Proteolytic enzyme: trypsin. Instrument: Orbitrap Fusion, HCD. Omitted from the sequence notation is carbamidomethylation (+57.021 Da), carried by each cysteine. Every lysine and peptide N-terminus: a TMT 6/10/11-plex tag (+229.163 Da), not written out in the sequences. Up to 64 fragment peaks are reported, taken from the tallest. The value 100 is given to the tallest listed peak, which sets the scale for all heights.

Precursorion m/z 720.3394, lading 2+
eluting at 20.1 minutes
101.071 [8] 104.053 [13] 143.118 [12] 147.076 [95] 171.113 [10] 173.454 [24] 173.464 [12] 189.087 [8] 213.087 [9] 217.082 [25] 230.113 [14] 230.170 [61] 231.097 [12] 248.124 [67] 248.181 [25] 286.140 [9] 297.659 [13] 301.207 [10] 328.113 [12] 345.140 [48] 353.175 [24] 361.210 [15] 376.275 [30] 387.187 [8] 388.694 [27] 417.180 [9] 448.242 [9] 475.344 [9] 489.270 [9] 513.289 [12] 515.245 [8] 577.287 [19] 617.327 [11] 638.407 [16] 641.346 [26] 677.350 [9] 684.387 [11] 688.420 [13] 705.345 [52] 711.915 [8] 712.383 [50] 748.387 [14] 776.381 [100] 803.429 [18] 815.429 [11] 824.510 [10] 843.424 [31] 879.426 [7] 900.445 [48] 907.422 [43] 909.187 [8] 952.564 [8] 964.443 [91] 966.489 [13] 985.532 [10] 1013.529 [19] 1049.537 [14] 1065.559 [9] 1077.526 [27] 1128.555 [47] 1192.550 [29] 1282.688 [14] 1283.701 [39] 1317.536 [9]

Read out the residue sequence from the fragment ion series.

The precursor at m/z 720.3394, charge 2+, has a neutral mass of 1438.664 Da.

From a start of one proton (1.007), the b ions read from the N-terminal end:
b1 301.207: +300.200 = A with the terminal +229.16
b2 448.242: +147.035 = M(+15.99)
b3 577.287: +129.045 = E
b4 705.345: +128.058 = Q
b5 776.381: +71.036 = A
b6 907.422: +131.041 = M
b7 964.443: +57.021 = G
b8 1077.526: +113.083 = L/I
b9 1192.550: +115.024 = D
Last b ion to MH+ minus water: 229.11 = a gap consistent with Q + T

Sequence with mass gaps: AM[Oxidation]EQAMGLD{229.11}. L stands for leucine or isoleucine, which have the same mass.

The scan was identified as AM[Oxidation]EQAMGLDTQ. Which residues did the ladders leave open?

229.11 Da is TQ, whose residues add up to 229.106.
The peptide's calculated mass is 1438.664 Da.

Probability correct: 0.99
Fragment ions: imm. Q at 101.071, imm. M at 104.053, internal GL-CO at 143.118, y1 at 147.076, internal GL at 171.113, internal DT-CO at 189.087, internal DT at 217.082, y2-H2O at 230.113, tag ion at 230.170, y2-NH3 at 231.097, y2 at 248.124, internal GLD at 286.140, b1 at 301.207, y3-H2O at 345.140, internal GLDT at 387.187, internal MGLD at 417.180, b2 at 448.242, b3-CH4SO at 513.289, y5-H2O at 515.245, b3 at 577.287, b4-CH4SO at 641.346, a4 at 677.350, b4 at 705.345, b5-CH4SO at 712.383, a5 at 748.387, b5 at 776.381, b6-CH4SO at 843.424, a6 at 879.426, b7-CH4SO at 900.445, b6 at 907.422, b7 at 964.443, b8-CH4SO at 1013.529, a8 at 1049.537, b8 at 1077.526, b9-CH4SO at 1128.555, b9 at 1192.550